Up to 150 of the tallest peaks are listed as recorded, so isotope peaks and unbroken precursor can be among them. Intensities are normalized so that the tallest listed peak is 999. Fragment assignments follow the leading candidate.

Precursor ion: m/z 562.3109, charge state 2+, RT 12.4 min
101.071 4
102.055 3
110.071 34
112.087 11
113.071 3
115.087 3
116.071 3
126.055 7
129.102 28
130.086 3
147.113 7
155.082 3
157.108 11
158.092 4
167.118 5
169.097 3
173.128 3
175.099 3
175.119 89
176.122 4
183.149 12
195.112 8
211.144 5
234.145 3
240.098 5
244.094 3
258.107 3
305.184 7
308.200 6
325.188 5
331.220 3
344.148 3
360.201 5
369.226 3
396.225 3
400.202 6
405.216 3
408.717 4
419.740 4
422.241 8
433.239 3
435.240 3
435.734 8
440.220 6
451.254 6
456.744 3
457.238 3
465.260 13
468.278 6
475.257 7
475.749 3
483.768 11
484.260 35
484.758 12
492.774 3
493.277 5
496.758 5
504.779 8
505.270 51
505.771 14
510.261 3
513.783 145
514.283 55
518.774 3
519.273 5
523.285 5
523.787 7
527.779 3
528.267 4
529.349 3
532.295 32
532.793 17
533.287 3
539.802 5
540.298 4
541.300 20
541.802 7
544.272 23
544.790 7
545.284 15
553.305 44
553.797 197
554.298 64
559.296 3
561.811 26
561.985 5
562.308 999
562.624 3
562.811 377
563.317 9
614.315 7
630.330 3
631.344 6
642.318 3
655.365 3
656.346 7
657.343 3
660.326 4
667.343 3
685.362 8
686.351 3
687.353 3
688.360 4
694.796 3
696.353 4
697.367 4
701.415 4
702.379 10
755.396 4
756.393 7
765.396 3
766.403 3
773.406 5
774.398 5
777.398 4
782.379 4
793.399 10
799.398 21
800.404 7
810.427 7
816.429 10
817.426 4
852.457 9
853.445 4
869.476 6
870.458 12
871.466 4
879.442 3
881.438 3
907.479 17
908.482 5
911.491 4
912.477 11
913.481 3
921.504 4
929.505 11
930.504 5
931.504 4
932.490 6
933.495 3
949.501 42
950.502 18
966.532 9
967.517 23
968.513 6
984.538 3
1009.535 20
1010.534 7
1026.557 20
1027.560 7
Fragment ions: 175.119 y1 +R, 331.220 y2 +R, 468.278 y3 +H, 631.344 y4 +Y, 702.379 y5 +A, 816.429 y6 +N, 408.717 y6++, 929.505 y7 +L, 465.260 y7++, 1026.557 y8 +P, 513.783 y8++, 195.112 b2 +PP, 308.200 b3 +L, 422.241 b4 +N, 493.277 b5 +A, 656.346 b6 +Y, 793.399 b7 +H, 949.501 b8 +R, 475.257 b8++, 157.108 y1-H2O, 158.092 y1-NH3, 451.254 y3-NH3, 614.315 y4-NH3, 685.362 y5-NH3, 799.398 y6-NH3, 400.202 y6-NH3++, 912.477 y7-NH3, 456.744 y7-NH3++, 1009.535 y8-NH3, 505.270 y8-NH3++, 405.216 b4-NH3, 167.118 a2, 921.504 a8, 553.305 precursor-H2O++, 553.797 precursor-NH3++, 562.308 precursor++, 183.149 int PL-CO, 211.144 int PL, 325.188 int PLN, 396.225 int PLNA, 528.267 int AYHR, 110.071 H immonium, 112.087 R-NH3 immonium, 176.122 y1 isotope, 505.771 y8-NH3++ isotope, 514.283 y8++ isotope, 554.298 precursor-NH3++ isotope, 562.811 precursor++ isotope, 563.317 precursor++ 2nd isotope, 657.343 b6 isotope, 800.404 y6-NH3 isotope, 817.426 y6 isotope, 913.481 y7-NH3 isotope, 930.504 y7 isotope, 931.504 y7 2nd isotope, 950.502 b8 isotope, 1010.534 y8-NH3 isotope, 1027.560 y8 isotope
Sequence: PPLNAYHRR (99%)
Calculated monoisotopic mass: 1122.6047 Da
Bond coverage: 8 of 8
Protein: KH domain-containing protein (CXT95_09190, A0A2N8HZ16)
Protein positions: 110-118
Measured neutral mass: 1122.607 Da
Peptide ends: one end was not made by the enzyme
Residues whose order the peaks leave open: none

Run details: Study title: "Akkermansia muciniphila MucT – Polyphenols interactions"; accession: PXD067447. Derived from Akkermansia muciniphila ATCC BAA-835. Sample conditions: strain: MucT (ATCC BAA-835); material: cells; medium: basal medium; treatment: vehicle control; time: 21 h. Peptides were generated by digestion with trypsin. Spectra from Orbitrap Exploris 480, fragmentation method HCD.